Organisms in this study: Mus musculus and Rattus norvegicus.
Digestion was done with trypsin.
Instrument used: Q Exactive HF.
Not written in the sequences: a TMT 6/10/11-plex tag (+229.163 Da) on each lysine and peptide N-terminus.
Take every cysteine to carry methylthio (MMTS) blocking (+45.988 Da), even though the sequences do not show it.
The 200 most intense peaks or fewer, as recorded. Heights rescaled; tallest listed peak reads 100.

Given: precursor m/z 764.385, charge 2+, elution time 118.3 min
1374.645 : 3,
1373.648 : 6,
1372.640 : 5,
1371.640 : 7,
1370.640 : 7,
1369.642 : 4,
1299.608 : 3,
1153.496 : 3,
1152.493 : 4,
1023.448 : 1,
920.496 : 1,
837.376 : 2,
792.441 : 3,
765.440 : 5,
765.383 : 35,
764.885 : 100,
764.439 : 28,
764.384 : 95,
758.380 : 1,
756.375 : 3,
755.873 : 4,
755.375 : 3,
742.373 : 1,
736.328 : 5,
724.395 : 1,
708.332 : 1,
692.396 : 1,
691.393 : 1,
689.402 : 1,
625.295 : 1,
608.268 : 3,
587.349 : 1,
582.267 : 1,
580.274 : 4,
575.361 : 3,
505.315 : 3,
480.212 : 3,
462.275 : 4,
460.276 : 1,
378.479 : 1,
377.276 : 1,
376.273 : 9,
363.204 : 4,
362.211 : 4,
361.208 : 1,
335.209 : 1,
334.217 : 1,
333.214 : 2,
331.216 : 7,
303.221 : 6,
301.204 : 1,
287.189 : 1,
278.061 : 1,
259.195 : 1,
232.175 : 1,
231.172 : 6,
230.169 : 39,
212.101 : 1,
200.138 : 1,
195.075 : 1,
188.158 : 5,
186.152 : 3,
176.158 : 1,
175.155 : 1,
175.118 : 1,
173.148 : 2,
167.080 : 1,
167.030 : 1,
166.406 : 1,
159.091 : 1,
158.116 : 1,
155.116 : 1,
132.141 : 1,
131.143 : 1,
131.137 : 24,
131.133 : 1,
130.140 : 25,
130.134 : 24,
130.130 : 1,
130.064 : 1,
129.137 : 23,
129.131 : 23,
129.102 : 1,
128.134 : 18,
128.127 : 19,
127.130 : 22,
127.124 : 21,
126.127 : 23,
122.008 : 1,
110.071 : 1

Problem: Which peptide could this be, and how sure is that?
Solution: TCQQTWEK [0.99]

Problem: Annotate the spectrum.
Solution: 126.127 -> tag reporter, 127.124 -> tag reporter, 127.130 -> tag reporter, 128.127 -> tag reporter, 128.134 -> tag reporter, 129.131 -> tag reporter, 129.137 -> tag reporter, 130.130 -> tag reporter, 130.134 -> tag reporter, 130.140 -> tag reporter, 131.133 -> tag reporter, 131.137 -> tag reporter, 131.143 -> tag reporter, 132.141 -> tag reporter isotope, 159.091 -> W immonium, 230.169 -> tag ion, 231.172 -> tag ion isotope, 232.175 -> tag ion 2nd isotope, 303.221 -> a1, 331.216 -> b1, 376.273 -> y1, 377.276 -> y1 isotope, 480.212 -> b2, 505.315 -> y2, 580.274 -> a3, 608.268 -> b3, 691.393 -> y3, 708.332 -> a4, 736.328 -> b4, 755.375 -> precursor-H2O++, 755.873 -> precursor-NH3++, 756.375 -> precursor-NH3++ isotope, 764.384 -> precursor++, 764.885 -> precursor++ isotope, 765.383 -> precursor++ 2nd isotope, 792.441 -> y4, 837.376 -> b5, 920.496 -> y5, 1023.448 -> b6, 1152.493 -> b7, 1153.496 -> b7 isotope